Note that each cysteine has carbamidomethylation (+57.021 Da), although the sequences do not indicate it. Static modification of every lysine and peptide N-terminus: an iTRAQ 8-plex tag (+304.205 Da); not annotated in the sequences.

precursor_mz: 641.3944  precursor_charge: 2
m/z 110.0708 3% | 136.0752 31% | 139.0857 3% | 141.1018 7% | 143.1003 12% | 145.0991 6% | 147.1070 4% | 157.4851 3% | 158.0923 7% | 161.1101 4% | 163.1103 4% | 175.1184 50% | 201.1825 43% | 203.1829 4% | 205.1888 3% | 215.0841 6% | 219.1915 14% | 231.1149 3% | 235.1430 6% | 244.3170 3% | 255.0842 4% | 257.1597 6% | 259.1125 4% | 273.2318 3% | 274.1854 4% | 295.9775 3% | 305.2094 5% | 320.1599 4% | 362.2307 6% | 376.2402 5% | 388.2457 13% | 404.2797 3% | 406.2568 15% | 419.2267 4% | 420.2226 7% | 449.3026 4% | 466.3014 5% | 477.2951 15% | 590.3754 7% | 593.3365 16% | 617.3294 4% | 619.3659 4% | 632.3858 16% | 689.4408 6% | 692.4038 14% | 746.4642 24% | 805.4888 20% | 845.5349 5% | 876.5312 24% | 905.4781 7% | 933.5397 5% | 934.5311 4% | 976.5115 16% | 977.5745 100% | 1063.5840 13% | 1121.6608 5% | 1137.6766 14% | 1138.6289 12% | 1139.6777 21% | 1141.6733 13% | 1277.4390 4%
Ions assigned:
y1	175.1184
Imm-Y	136.0752
y8	876.5312
b5	746.4642
y7	805.4888
p-H2O^2+	632.3858
y5	593.3365
b2	477.2951
b1	406.2568
y6	692.4038
y1-NH3	158.0923
b3	590.3754
y3-NH3	420.2226
b4	689.4408
y2-NH3	257.1597
tag ion	305.2094
b6	845.5349
internal-GVY	320.1599
internal-VGVY	419.2267
a2	449.3026
y2	274.1854
Best hit: TALVGVYVR
How sure: 99%
Also possible: none
Formula: C52[13C]7H100N15[15N]O15
Share of listed intensity explained: 42%
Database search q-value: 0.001
Neutral mass: 1280.774 Da

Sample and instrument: Species: Prorocentrum donghaiense. Trizol protein extraction, reduction/alkylation, trypsin digestion, C18 desalting, iTRAQ 8-plex labelling, high-pH reversed-phase fractionation, nano-LC-MS/MS on a Q Exactive. Sample details: material: cells; medium: K medium in filtered seawater (30 psu); itraq mix: 19, 22, 25 and 28 °C, two biological replicates each. For digestion, trypsin was used. Instrument: Q Exactive; fragmentation: HCD.